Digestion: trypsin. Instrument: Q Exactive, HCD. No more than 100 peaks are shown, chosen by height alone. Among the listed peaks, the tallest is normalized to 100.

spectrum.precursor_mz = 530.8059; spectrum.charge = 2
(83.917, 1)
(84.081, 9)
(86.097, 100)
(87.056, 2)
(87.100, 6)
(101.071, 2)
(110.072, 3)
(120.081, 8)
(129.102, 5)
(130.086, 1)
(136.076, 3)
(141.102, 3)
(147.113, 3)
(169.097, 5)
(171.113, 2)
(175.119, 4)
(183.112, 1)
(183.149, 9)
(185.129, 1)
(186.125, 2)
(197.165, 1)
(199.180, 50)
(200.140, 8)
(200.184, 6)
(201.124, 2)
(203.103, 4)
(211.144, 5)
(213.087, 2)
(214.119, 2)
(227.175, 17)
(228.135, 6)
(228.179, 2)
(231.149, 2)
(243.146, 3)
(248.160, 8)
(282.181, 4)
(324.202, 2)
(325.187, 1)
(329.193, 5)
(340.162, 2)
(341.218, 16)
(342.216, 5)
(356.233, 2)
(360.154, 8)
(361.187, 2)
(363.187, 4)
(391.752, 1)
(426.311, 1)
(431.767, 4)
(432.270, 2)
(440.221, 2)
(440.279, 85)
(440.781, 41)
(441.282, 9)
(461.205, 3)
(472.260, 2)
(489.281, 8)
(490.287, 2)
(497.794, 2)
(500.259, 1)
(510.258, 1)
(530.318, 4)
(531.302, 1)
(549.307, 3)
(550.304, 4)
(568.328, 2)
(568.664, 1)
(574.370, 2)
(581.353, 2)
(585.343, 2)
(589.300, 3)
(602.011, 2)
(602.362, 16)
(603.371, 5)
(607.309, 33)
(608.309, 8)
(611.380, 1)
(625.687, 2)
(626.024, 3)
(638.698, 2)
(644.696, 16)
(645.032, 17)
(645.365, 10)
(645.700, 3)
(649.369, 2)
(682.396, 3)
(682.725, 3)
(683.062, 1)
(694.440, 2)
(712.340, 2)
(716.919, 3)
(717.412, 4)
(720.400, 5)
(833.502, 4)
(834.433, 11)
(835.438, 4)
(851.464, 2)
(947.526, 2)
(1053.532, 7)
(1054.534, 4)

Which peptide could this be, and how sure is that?
LLNIPFDTK - very high, 99%

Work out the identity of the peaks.
147.113 is y1, 248.160 is y2, 363.187 is y3, 510.258 is y4, 607.309 is y5, 720.400 is y6, 834.433 is y7, 947.526 is y8, 227.175 is b2, 341.218 is b3, 129.102 is y1-H2O, 130.086 is y1-NH3, 589.300 is y5-H2O, 199.180 is a2, 183.149 is int. IP-CO, 200.140 is int. LN-CO, 211.144 is int. IP, 228.135 is int. LN, 325.187 is int. NIP, 360.154 is int. PFD, 461.205 is int. PFDT, 84.081 is immonium K-NH3, 86.097 is immonium L/I, 87.056 is immonium N, 120.081 is immonium F, 87.100 is immonium L/I iso1, 200.184 is a2 iso1, 228.179 is b2 iso1, 608.309 is y5 iso1, 835.438 is y7 iso1

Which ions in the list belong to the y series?
y1, y2, y3, y4, y5, y6, y7 and y8.

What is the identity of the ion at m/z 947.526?
The peak at m/z 947.526 comes from y8, that is, the last 8 residues (LNIPFDTK), charge 1+.

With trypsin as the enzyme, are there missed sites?
None.